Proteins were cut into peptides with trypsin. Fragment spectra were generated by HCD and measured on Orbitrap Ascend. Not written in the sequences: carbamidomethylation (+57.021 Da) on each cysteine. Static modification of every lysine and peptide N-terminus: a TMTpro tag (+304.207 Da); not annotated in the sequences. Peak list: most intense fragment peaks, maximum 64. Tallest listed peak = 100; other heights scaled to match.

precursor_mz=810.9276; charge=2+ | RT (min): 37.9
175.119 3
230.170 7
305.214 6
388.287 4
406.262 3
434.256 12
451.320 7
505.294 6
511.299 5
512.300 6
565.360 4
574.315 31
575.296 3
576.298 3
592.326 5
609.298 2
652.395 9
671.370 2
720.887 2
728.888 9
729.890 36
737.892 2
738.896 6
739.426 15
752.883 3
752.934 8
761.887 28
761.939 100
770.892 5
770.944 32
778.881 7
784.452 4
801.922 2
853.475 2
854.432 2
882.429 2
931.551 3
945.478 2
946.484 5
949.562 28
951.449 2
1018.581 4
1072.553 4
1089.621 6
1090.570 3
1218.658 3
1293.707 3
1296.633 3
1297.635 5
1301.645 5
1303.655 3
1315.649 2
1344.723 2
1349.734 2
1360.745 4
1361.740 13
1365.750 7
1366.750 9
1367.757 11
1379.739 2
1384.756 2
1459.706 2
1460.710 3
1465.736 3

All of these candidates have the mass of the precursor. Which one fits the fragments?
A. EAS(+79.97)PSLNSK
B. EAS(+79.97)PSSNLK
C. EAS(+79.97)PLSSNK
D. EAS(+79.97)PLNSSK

Candidate C, EAS(+79.97)PLSSNK.

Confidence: 99%
Peak annotations:
- 305.214: cleaved tag
- 406.262: a1
- 434.256: b1
- 451.320: y1
- 505.294: b2
- 565.360: y2
- 574.315: b3-H3PO4
- 652.395: y3
- 671.370: b4-H3PO4
- 739.426: y4
- 761.939: p-H3PO4(2+)
- 784.452: b5-H3PO4
- 801.922: p-H2O(2+)
- 854.432: a5
- 882.429: b5
- 931.551: y6-H2O
- 949.562: y6
- 951.449: b6-H2O
- 1018.581: y7-H3PO4
- 1072.553: b8-H3PO4
- 1089.621: y8-H3PO4